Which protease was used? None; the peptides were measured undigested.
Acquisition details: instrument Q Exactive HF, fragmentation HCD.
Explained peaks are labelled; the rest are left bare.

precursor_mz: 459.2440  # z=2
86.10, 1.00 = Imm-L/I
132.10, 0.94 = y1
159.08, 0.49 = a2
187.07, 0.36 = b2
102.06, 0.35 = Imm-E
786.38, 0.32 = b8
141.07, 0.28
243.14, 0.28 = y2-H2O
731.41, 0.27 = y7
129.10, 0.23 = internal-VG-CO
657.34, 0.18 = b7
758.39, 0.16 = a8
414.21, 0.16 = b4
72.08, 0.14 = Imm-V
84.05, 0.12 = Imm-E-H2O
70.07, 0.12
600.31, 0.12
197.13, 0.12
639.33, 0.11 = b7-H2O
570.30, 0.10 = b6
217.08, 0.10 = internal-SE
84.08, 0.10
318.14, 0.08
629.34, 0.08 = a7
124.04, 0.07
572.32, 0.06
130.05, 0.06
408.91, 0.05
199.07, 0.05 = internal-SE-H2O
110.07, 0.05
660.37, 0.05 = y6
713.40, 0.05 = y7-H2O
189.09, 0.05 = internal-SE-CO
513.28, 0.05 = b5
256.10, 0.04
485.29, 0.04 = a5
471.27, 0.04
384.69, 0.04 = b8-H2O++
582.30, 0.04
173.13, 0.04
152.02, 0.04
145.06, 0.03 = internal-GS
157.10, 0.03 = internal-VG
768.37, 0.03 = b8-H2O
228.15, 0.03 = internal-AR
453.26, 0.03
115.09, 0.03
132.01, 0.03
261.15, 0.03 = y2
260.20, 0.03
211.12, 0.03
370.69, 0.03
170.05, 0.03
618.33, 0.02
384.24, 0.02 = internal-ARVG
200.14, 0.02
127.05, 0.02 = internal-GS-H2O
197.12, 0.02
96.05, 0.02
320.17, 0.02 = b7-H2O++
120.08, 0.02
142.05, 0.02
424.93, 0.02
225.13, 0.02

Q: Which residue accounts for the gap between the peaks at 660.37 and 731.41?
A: The step is 71.04; alanine (A) has residue mass 71.04 and matches it.

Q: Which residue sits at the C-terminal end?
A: L/I, that is, leucine or isoleucine.

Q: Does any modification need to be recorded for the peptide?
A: No reportable modification.

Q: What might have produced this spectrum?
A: {"GEARVGSEL": "99%"}